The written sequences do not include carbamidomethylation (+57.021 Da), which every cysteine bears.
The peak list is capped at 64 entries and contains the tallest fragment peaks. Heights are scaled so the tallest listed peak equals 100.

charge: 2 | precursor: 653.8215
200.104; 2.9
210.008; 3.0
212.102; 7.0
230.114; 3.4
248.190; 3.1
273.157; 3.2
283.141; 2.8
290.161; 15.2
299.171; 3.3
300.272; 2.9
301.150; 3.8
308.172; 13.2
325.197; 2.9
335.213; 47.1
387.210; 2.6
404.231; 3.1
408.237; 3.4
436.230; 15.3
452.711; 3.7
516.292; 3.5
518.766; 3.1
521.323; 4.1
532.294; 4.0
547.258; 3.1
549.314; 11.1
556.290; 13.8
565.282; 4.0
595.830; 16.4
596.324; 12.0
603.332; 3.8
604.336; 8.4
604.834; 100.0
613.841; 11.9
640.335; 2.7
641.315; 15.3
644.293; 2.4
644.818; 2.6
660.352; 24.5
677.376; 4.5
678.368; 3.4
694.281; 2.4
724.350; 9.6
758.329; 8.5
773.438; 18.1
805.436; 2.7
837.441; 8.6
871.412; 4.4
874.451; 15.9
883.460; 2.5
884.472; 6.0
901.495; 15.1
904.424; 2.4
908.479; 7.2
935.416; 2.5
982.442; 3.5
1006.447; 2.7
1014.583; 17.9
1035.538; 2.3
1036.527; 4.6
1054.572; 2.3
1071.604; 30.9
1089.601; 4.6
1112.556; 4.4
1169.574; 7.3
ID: HGLQLGAQS[+79.9663]PGR[+6.0201]
Probability: 0.99
Error: -0.1 ppm
Matched intensity: 65%
Peak annotations:
200.104; 2.9 [internal AQ]
210.008; 3.0 [?]
212.102; 7.0 [?]
230.114; 3.4 [?]
248.190; 3.1 [?]
273.157; 3.2 [?]
283.141; 2.8 [?]
290.161; 15.2 [b3-H2O]
299.171; 3.3 [internal GLQ]
300.272; 2.9 [?]
301.150; 3.8 [?]
308.172; 13.2 [b3]
325.197; 2.9 [?]
335.213; 47.1 [y3]
387.210; 2.6 [?]
404.231; 3.1 [y4-H3PO4]
408.237; 3.4 [a4]
436.230; 15.3 [b4]
452.711; 3.7 [?]
516.292; 3.5 [?]
518.766; 3.1 [?]
521.323; 4.1 [?]
532.294; 4.0 [?]
547.258; 3.1 [?]
549.314; 11.1 [b5]
556.290; 13.8 [?]
565.282; 4.0 [?]
595.830; 16.4 [?]
596.324; 12.0 [?]
603.332; 3.8 [y6-H3PO4]
604.336; 8.4 [?]
604.834; 100.0 [precursor-H3PO4 2+]
613.841; 11.9 [?]
640.335; 2.7 [?]
641.315; 15.3 [?]
644.293; 2.4 [?]
644.818; 2.6 [precursor-H2O 2+]
660.352; 24.5 [b7-NH3]
677.376; 4.5 [b7]
678.368; 3.4 [?]
694.281; 2.4 [?]
724.350; 9.6 [?]
758.329; 8.5 [y7]
773.438; 18.1 [y8-H3PO4]
805.436; 2.7 [b8]
837.441; 8.6 [?]
871.412; 4.4 [y8]
874.451; 15.9 [b9-H3PO4]
883.460; 2.5 [?]
884.472; 6.0 [?]
901.495; 15.1 [y9-H3PO4]
904.424; 2.4 [?]
908.479; 7.2 [?]
935.416; 2.5 [?]
982.442; 3.5 [y9-NH3]
1006.447; 2.7 [?]
1014.583; 17.9 [y10-H3PO4]
1035.538; 2.3 [?]
1036.527; 4.6 [?]
1054.572; 2.3 [?]
1071.604; 30.9 [y11-H3PO4]
1089.601; 4.6 [?]
1112.556; 4.4 [y10]
1169.574; 7.3 [y11]

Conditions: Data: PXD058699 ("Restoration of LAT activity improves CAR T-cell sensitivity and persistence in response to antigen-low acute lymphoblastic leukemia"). Organism: Homo sapiens. Protease used: trypsin. Instrument used: Q Exactive HF-X. Fragmentation used: HCD.